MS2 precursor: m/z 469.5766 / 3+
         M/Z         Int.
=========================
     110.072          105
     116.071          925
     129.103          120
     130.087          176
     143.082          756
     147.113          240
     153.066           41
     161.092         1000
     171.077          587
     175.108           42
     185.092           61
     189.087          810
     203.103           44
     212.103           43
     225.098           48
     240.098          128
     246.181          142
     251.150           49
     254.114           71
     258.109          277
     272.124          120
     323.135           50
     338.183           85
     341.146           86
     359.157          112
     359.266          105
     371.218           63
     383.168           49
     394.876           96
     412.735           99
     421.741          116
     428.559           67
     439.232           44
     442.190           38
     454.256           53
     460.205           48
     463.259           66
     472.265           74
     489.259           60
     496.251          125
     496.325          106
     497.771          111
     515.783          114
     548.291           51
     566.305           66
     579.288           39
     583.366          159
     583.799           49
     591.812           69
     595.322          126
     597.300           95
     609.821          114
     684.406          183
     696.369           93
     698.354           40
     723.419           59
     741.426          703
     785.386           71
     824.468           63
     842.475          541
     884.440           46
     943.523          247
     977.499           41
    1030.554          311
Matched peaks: 110.072 is immonium H, 129.103 is y1-H2O, 130.087 is y1-NH3, 147.113 is y1, 161.092 is a2, 171.077 is b2-H2O, 175.108 is internal TT-CO, 185.092 is internal TT-H2O, 189.087 is b2, 203.103 is internal TT, 225.098 is internal SH, 246.181 is y2, 251.150 is internal HL, 258.109 is b3-H2O, 338.183 is internal SHL, 359.157 is b4-H2O, 359.266 is y3, 371.218 is y7 2+, 383.168 is internal GTSH, 412.735 is y8-H2O 2+, 421.741 is y8 2+, 439.232 is internal TSHL, 463.259 is y9-H2O 2+, 472.265 is y9 2+, 496.325 is y4, 515.783 is y10 2+, 566.305 is y11 2+, 609.821 is y12 2+, 684.406 is y6, 723.419 is y7-H2O, 741.426 is y7, 824.468 is y8-H2O, 842.475 is y8, 943.523 is y9, 1030.554 is y10
Peptide: STSTSTTGTSHLVK
Est. probability: 0.99
Modifications: none
Chemical formula: C57H99N17O24
Theoretical neutral mass: 1405.7049 Da
Precursor error: +2.2 ppm
Explained intensity: 66%

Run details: organism=Homo sapiens. Fragmented by HCD.